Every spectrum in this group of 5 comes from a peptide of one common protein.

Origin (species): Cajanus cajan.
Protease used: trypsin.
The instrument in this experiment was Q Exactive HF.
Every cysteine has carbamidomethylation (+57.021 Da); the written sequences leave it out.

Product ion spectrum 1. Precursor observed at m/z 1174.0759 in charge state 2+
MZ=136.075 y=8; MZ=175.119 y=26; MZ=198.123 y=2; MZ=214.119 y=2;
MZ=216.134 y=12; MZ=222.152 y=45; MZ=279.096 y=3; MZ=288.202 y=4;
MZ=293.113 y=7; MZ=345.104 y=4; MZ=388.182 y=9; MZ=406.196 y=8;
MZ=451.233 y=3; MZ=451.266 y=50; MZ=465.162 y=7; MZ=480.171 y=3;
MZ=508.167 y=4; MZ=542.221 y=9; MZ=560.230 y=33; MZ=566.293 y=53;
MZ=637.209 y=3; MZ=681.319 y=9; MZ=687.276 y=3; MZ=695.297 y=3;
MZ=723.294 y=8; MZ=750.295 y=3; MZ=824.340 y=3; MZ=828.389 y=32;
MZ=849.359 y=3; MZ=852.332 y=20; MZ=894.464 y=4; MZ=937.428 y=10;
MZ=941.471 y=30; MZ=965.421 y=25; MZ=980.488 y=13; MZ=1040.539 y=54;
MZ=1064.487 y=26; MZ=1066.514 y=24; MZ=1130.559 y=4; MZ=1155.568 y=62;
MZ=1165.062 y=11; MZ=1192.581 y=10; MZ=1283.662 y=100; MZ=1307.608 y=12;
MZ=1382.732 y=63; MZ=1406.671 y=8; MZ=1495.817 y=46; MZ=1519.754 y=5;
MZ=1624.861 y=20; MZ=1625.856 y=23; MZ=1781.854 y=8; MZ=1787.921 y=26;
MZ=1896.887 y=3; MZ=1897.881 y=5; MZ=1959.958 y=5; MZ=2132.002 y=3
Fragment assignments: 175.12 = y1 +R; 288.20 = y2 +L; 451.27 = y3 +Y; 566.29 = y4 +D; 681.32 = y5 +D; 828.39 = y6 +F; 941.47 = y7 +I; 1040.54 = y8 +V; 1155.57 = y9 +D; 1283.66 = y10 +K; 1382.73 = y11 +V; 1495.82 = y12 +L; 1624.86 = y13 +E; 1787.92 = y14 +Y; 894.46 = y14²⁺; 1959.96 = y16 +GD; 980.49 = y16²⁺; 2132.00 = y18 +GD; 1066.51 = y18²⁺; 1130.56 = y19²⁺ +K; 216.13 = b2 +SK; 388.18 = b4 +GD; 560.23 = b6 +GD; 723.29 = b7 +Y; 852.33 = b8 +E; 965.42 = b9 +L; 1064.49 = b10 +V; 1192.58 = b11 +K; 1307.61 = b12 +D; 1406.67 = b13 +V; 1519.75 = b14 +I; 1781.85 = b16 +FD; 1896.89 = b17 +D; 198.12 = b2-H2O; 542.22 = b6-H2O; 695.30 = a7; 824.34 = a8; 937.43 = a9; 1165.06 = precursor-H2O²⁺; 279.10 = DY internal; 293.11 = YE internal; 345.10 = GDGD internal; 406.20 = YEL internal; 465.16 = GDYE internal; 136.08 = Y immonium; 1625.86 = y13 iso1; 1897.88 = b17 iso1
Putative peptide: SKGDGDYELVKDVIFDDYLR
Reliability: 99%

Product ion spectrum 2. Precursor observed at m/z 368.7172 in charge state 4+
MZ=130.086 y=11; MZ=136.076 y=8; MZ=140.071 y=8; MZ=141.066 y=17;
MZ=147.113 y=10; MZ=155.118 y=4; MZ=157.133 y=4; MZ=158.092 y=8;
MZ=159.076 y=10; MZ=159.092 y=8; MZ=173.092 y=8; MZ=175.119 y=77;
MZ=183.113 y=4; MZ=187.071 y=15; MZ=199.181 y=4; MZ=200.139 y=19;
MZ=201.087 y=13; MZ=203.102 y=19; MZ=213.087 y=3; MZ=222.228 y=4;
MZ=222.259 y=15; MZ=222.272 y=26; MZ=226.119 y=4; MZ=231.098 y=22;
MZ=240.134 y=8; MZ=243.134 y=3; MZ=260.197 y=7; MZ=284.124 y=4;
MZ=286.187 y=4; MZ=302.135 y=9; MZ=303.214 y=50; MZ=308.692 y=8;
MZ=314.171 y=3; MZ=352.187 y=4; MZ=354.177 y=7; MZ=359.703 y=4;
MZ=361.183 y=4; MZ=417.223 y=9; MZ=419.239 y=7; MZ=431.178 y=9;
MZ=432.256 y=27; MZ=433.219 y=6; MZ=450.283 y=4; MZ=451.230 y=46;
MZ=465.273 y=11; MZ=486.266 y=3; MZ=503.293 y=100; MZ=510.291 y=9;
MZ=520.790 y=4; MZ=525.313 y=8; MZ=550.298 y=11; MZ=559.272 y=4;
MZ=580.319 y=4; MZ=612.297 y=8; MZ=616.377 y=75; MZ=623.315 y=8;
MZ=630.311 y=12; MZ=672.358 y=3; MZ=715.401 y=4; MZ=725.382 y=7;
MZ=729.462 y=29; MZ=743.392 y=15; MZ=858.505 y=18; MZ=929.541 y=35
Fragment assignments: 175.12 = y1 +R; 303.21 = y2 +K; 432.26 = y3 +E; 503.29 = y4 +A; 616.38 = y5 +L; 308.69 = y5²⁺; 729.46 = y6 +L; 858.51 = y7 +E; 929.54 = y8 +A; 465.27 = y8²⁺; 580.32 = y10²⁺ +TE; 743.39 = b7; 158.09 = y1-NH3; 286.19 = y2-NH3; 486.27 = y4-NH3; 520.79 = y9-H2O²⁺; 725.38 = b7-H2O; 157.13 = a2; 715.40 = a7; 173.09 = EA-CO internal; 200.14 = AK internal; 201.09 = EA internal; 203.10 = TE-CO internal; 213.09 = TE-H2O internal; 231.10 = TE internal; 243.13 = EL internal; 284.12 = TEA-H2O internal; 302.14 = TEA internal; 314.17 = AEL internal; 431.18 = TEAE internal
Putative peptide: IAKTEAELLAEKR
Reliability: 99%

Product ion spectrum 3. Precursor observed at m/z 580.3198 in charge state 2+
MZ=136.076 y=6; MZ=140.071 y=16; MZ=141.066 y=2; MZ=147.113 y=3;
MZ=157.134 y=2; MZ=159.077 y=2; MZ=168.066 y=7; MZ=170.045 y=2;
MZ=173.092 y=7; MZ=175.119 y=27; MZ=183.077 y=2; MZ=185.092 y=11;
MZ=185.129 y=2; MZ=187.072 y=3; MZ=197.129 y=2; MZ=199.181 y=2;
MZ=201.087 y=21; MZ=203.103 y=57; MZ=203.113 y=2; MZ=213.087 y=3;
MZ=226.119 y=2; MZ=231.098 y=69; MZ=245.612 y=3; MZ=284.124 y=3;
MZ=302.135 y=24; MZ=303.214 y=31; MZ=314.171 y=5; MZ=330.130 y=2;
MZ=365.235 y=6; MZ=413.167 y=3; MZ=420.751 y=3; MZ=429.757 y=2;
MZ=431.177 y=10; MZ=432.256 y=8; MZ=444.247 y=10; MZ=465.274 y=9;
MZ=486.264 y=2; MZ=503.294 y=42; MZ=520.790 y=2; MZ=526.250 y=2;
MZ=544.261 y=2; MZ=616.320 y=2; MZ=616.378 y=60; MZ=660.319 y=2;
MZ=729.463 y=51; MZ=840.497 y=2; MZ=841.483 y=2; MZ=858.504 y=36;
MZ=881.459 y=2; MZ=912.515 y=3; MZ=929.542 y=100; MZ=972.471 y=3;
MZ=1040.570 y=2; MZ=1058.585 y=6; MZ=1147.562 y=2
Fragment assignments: 175.12 = y1 +R; 303.21 = y2 +K; 432.26 = y3 +E; 503.29 = y4 +A; 616.38 = y5 +L; 729.46 = y6 +L; 365.24 = y6²⁺; 858.50 = y7 +E; 429.76 = y7²⁺; 929.54 = y8 +A; 465.27 = y8²⁺; 1058.59 = y9 +E; 231.10 = b2 +TE; 302.14 = b3 +A; 431.18 = b4 +E; 544.26 = b5 +L; 486.26 = y4-NH3; 840.50 = y7-H2O; 841.48 = y7-NH3; 420.75 = y7-H2O²⁺; 912.52 = y8-NH3; 1040.57 = y9-H2O; 520.79 = y9-H2O²⁺; 213.09 = b2-H2O; 284.12 = b3-H2O; 413.17 = b4-H2O; 526.25 = b5-H2O; 203.10 = a2; 157.13 = LA-CO internal; 173.09 = EA-CO internal; 183.08 = EA-H2O internal; 185.13 = LA internal; 201.09 = EA internal; 314.17 = AEL internal; 330.13 = EAE internal
Putative peptide: TEAELLAEKR
Reliability: 99%

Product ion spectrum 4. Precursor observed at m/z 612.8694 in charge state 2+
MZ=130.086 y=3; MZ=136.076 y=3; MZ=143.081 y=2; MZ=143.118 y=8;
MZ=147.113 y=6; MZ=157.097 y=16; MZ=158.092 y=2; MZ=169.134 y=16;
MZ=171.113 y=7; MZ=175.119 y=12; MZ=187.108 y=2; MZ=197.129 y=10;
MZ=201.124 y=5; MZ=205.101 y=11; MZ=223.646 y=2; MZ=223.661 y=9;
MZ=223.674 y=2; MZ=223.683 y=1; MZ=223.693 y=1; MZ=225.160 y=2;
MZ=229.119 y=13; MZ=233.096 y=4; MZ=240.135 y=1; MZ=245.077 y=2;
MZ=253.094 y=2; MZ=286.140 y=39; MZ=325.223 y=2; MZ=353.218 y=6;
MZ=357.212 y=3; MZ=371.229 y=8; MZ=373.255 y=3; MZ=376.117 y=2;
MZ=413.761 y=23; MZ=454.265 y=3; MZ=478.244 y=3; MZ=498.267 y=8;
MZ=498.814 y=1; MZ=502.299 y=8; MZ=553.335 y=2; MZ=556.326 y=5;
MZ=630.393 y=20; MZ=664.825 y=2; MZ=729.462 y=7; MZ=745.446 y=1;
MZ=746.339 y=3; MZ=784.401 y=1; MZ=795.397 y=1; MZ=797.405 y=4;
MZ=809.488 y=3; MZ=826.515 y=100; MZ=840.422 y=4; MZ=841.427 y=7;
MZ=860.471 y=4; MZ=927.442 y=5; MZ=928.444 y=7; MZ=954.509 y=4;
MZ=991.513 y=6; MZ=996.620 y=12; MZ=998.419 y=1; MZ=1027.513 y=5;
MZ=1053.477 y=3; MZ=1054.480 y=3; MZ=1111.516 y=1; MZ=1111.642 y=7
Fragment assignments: 175.12 = y1 +R; 373.26 = y3 +VV; 502.30 = y4 +E; 630.39 = y5 +K; 729.46 = y6 +V; 826.52 = y7 +P; 413.76 = y7²⁺; 996.62 = y9 +GL; 498.81 = y9²⁺; 1111.64 = y10 +D; 556.33 = y10²⁺; 229.12 = b2 +ID; 286.14 = b3 +G; 158.09 = y1-NH3; 809.49 = y7-NH3; 353.22 = b7-H2O²⁺; 201.12 = a2; 143.12 = GL-CO internal; 169.13 = PV-CO internal; 171.11 = GL internal; 197.13 = PV internal; 325.22 = PVK internal; 357.21 = VKE internal; 454.27 = PVKE internal; 553.34 = PVKEV internal
Putative peptide: IDGLPVKEVVR
Reliability: 99%

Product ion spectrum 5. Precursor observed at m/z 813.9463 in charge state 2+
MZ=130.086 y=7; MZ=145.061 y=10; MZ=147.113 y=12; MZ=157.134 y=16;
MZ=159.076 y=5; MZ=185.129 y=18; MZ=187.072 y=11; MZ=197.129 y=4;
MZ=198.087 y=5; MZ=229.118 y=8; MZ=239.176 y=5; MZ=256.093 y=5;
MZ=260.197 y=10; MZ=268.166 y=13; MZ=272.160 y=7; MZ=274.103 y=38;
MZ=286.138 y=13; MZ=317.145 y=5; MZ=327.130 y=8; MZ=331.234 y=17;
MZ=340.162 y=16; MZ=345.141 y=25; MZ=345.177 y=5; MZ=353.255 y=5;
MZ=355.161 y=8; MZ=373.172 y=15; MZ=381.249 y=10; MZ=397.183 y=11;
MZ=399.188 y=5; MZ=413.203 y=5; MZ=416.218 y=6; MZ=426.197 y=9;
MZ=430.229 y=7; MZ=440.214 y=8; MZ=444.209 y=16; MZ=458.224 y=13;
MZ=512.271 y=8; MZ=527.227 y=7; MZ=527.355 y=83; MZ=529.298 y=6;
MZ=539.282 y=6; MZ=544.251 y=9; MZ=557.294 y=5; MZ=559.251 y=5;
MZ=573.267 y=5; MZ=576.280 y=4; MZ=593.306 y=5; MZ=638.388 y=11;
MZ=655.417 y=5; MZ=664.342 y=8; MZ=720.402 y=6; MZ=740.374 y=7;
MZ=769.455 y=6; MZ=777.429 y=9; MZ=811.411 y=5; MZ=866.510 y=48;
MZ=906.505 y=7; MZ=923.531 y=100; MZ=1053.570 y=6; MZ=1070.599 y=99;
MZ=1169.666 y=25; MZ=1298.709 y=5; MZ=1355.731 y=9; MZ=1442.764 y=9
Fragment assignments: 147.11 = y1 +K; 260.20 = y2 +L; 331.23 = y3 +A; 527.36 = y5 +PV; 655.42 = y6 +Q; 769.46 = y7 +N; 866.51 = y8 +P; 923.53 = y9 +G; 1070.60 = y10 +F; 1169.67 = y11 +V; 1298.71 = y12 +E; 1355.73 = y13 +G; 1442.76 = y14 +S; 185.13 = b2 +IA; 272.16 = b3 +S; 458.22 = b5 +GE; 557.29 = b6 +V; 130.09 = y1-NH3; 638.39 = y6-NH3; 906.51 = y9-NH3; 1053.57 = y10-NH3; 440.21 = b5-H2O; 539.28 = b6-H2O; 157.13 = a2; 430.23 = a5; 529.30 = a6; 145.06 = SG internal; 159.08 = AS internal; 187.07 = GE internal; 197.13 = PV internal; 229.12 = EV internal; 256.09 = SGE-H2O internal; 268.17 = PVA internal; 274.10 = SGE internal; 286.14 = GEV internal; 340.16 = PNQ internal; 345.14 = ASGE internal; 373.17 = SGEV internal; 381.25 = PVAL internal; 397.18 = GPNQ internal
Putative peptide: IASGEVFGPNQPVALK
Reliability: 99%

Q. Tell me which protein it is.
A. NADP-MDH (KK1_023087, A0A151T104).

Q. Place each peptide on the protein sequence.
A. IASGEVFGPNQPVALK (113-128), IDGLPVKEVVR (269-279), SKGDGDYELVKDVIFDDYLR (357-376), IAKTEAELLAEKR (379-391), TEAELLAEKR (382-391).

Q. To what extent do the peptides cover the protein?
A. The protein has 416 residues and they cover 60 of them (14%).